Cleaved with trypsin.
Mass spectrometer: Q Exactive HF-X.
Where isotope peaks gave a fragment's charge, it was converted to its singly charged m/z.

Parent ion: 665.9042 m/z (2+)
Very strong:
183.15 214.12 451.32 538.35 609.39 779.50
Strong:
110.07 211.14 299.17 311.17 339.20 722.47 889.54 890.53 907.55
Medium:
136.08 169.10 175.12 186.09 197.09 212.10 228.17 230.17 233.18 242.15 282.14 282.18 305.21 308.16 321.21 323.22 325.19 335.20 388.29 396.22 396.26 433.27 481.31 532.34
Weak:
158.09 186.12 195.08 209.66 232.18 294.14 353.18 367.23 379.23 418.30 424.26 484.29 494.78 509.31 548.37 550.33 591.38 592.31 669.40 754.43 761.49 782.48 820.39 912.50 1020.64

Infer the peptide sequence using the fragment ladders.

Neutral mass 1329.794 Da (precursor m/z 665.9042, 2+).

y series (read from the C-terminus; start 19.018, water plus a proton):
y1 451.32: +432.30 = K(+304.21)
y2 538.35: +87.03 = S
y3 609.39: +71.04 = A
y4 722.47: +113.08 = L/I
y5 779.50: +57.03 = G
y6 907.55: +128.05 = Q
y7 1020.64: +113.09 = L/I
The last y ion falls 310.16 short of MH+, which corresponds to a gap (residues unknown)

The b ladder begins at 1.007 (a proton) and is read from the N-terminus:
b2 214.12: +213.11 = tentatively G + R, or N + V, order unknown
b3 311.17: +97.05 = P
b4 424.26: +113.09 = L/I

That gives <213.11>PLQGLASK(+304.21); these steps do not settle the rest. Leu and Ile weigh the same, so both are written L.

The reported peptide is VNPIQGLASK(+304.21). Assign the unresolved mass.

213.11 = VN (calculated 213.111)
The peptide's calculated mass is 1329.794 Da.

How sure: secure
Annotated peaks:
- int QG-28, 158.09
- int PI-28, 183.15
- int QG, 186.09
- a(2), 186.12
- b(2)-17, 197.09
- int PI, 211.14
- int NP, 212.10
- b(2), 214.12
- int IQ, 242.15
- b(3)-17, 294.14
- int IQG, 299.17
- intact tag, 305.21
- b(3), 311.17
- int NPI, 325.19
- int PIQ, 339.20
- int PIQG, 396.22
- a(4), 396.26
- b(4), 424.26
- y(1), 451.32
- int PIQGL, 509.31
- y(2), 538.35
- y(3)-18, 591.38
- b(6)-17, 592.31
- y(3), 609.39
- y(4), 722.47
- y(5)-18, 761.49
- y(5), 779.50
- y(6)-18, 889.54
- y(6)-17, 890.53
- y(6), 907.55
- y(7), 1020.64